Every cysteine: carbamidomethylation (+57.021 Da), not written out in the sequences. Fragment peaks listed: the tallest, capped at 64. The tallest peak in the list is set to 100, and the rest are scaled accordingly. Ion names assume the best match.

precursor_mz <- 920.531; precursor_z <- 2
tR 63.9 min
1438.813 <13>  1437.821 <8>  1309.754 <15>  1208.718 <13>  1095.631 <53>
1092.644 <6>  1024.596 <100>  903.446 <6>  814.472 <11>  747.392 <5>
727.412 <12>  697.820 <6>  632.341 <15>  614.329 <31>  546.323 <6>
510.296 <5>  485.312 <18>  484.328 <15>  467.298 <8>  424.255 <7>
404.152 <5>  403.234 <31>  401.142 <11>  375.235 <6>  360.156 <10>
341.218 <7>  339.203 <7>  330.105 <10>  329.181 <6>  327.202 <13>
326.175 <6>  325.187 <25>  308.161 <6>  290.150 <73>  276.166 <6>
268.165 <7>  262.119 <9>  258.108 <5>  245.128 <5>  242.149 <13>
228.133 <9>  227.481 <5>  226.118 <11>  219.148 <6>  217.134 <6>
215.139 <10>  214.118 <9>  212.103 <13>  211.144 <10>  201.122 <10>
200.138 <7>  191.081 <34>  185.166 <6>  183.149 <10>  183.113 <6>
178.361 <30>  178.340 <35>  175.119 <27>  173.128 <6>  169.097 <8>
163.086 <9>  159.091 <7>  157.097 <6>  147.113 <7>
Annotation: 163.086: a1, 169.097: internal-AP, 175.119: y1, 183.149: internal-PL-CO, 191.081: b1, 211.144: internal-PL, 215.139: internal-TL, 242.149: internal-IQ, 268.165: internal-PLG, 290.150: b2, 339.203: internal-APLG, 341.218: internal-VIQ, 375.235: a3, 403.234: b3, 467.298: y4-NH3, 484.328: y4, 614.329: b5-H2O, 632.341: b5, 727.412: b6-H2O, 1024.596: y9, 1095.631: y10, 1208.718: y11, 1309.754: y12, 1437.821: y13, 1438.813: y13 M+1
Call: (+43.01)-FVIQTLAPLGCLPIVR, good, 85%
PTMs: carbamylation on the N-terminus | Formula: C85H142N22O21S | Calculated monoisotopic mass: 1839.0441 Da | Matched intensity: 59% | Cleavages seen: 9 of 15 | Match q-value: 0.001

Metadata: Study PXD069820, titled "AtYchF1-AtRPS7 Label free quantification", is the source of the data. Sample origin: Arabidopsis thaliana. The sample: material: whole seedlings; time: 11 days old. Digestion enzyme: trypsin. Acquired on Orbitrap Fusion Lumos with HCD.